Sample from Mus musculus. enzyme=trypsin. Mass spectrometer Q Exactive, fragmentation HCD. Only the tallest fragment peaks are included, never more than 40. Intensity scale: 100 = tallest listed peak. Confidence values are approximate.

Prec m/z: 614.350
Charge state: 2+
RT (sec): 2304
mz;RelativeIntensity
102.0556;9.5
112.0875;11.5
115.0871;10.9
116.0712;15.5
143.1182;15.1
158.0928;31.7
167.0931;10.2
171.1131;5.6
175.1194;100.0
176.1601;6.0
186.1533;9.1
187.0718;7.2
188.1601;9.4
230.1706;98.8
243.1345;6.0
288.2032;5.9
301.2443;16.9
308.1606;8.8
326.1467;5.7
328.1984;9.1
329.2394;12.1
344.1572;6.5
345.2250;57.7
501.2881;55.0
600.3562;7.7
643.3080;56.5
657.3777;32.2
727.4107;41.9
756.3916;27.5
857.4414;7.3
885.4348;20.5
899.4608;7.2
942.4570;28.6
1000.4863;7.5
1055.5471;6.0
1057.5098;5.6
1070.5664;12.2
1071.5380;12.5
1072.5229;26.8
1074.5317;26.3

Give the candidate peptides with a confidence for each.
1. [TMT6plex]-VGDVGPLGER (high, 99%)

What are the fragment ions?
175.12: y1 +R, 727.41: y7, 899.46: y9 +GD, 329.24: b1 +[TMT6plex]-V, 501.29: b3 +GD, 600.36: b4 +V, 657.38: b5 +G, 158.09: y1-NH3, 344.16: y3-NH3, 301.24: a1, 102.06: E immonium, 112.09: R-NH3 immonium, 230.17: whole tag

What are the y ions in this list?
y1, y7 and y9.

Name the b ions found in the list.
b1, b3, b4 and b5.

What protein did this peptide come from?
Collagen type V alpha 3 chain (Col5a3, Q9JLI2), residues 924 to 933.